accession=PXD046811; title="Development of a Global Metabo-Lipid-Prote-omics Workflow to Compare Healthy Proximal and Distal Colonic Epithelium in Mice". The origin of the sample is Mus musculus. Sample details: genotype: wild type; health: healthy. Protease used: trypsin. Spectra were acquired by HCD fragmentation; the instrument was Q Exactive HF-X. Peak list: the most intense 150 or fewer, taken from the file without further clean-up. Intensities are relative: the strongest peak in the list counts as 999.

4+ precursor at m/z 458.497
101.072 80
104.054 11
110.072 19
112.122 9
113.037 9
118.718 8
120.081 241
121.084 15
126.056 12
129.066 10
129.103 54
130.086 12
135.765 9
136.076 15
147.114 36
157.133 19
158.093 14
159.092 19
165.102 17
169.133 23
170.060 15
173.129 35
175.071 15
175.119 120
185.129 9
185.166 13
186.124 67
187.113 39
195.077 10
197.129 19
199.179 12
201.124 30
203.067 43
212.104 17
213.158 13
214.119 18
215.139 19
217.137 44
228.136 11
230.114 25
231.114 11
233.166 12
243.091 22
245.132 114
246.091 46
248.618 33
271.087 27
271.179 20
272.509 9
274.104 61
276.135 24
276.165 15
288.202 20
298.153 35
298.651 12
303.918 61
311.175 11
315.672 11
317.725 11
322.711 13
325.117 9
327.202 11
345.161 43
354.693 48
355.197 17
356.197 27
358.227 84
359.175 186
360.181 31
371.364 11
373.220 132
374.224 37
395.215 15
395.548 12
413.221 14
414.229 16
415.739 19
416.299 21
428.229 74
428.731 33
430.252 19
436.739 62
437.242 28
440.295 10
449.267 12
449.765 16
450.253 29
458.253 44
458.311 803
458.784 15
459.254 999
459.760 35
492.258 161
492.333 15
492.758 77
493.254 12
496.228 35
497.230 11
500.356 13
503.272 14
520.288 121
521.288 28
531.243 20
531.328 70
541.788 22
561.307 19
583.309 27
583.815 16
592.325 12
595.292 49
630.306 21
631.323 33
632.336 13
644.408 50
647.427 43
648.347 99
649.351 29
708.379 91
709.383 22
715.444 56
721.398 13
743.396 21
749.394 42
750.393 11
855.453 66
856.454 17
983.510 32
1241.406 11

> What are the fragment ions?
mz,ion
175.119,y(1)
276.165,y(2)
373.220,y(3)
187.113,y(3) 2+
520.288,y(4)
648.347,y(5)
749.394,y(6)
436.739,y(14) 4+
496.228,b(4)
248.618,b(4) 2+
595.292,b(5)
298.153,b(5) 2+
708.379,b(6)
354.693,b(6) 2+
855.453,b(7)
428.229,b(7) 2+
983.510,b(8)
492.258,b(8) 2+
541.788,b(9) 2+
592.325,b(10) 2+
395.215,b(10) 3+
158.093,y(1)-NH3
356.197,y(3)-NH3
631.323,y(5)-NH3
315.672,y(5)-H2O 2+
583.309,b(10)-H2O 2+
173.129,internal VT-CO
185.166,internal VL-CO
201.124,internal VT
212.104,internal TQ-H2O
213.158,internal VL
228.136,internal QV
230.114,internal TQ
276.135,internal FQ
101.072,imm(Q)
110.072,imm(H)
120.081,imm(F)
121.084,imm(F) isotope
355.197,b(6) 2+ isotope
374.224,y(3) isotope
395.548,b(10) 3+ isotope
428.731,b(7) 2+ isotope
492.758,b(8) 2+ isotope
497.230,b(4) isotope
521.288,y(4) isotope
583.815,b(10)-H2O 2+ isotope
649.351,y(5) isotope
709.383,b(6) isotope
750.393,y(6) isotope
856.454,b(7) isotope

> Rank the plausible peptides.
SRHDVLFQVTQFPTR (near certain, 99%)